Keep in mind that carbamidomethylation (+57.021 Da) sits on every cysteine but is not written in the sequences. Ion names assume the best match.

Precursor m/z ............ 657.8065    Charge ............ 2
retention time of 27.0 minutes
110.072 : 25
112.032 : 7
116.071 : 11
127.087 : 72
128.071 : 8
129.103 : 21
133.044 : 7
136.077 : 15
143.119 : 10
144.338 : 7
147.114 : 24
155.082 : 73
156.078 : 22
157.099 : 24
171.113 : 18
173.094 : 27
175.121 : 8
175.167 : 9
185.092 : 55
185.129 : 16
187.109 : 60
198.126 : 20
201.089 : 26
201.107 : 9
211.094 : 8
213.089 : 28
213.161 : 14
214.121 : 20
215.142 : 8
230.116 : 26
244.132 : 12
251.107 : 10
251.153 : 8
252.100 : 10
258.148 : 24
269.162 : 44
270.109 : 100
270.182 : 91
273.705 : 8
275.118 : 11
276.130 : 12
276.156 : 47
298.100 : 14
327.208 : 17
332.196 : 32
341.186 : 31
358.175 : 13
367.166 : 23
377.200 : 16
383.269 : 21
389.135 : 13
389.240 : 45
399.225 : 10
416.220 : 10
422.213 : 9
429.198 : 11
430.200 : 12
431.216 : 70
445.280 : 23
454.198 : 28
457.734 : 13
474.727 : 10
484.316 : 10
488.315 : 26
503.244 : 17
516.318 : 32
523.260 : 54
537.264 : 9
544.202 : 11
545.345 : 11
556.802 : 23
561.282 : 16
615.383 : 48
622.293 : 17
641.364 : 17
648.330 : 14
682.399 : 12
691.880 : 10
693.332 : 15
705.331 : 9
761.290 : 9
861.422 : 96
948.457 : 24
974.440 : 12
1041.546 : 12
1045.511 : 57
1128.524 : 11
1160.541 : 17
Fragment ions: 187.109 = y2 | 244.132 = y3 | 341.186 = y4 | 861.422 = y10 | 431.216 = y10(2+) | 948.457 = y11 | 474.727 = y11(2+) | 1045.511 = y12 | 523.260 = y12(2+) | 1160.541 = y13 | 155.082 = b2 | 270.109 = b3 | 367.166 = b4 | 454.198 = b5 | 622.293 = b7 | 693.332 = b8 | 974.440 = b11 | 1128.524 = b13 | 422.213 = y10-H2O(2+) | 252.100 = b3-H2O | 127.087 = a2 | 157.099 = int PS-CO | 185.092 = int PS | 213.089 = int PD | 561.282 = int PSPAAH | 110.072 = imm H
Best candidate: GPDPSPAAHSGPGPA, probability 0.99
PTMs: none
Monoisotopic mass: 1313.6000 Da
Bond coverage: 9 of 14
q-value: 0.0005
Organism: Marchantia polymorpha

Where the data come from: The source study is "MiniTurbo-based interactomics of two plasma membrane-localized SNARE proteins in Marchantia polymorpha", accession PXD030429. Species sampled: Marchantia polymorpha. Cleaved with trypsin. The peptide ions were fragmented by HCD; the mass spectrometer was Q Exactive.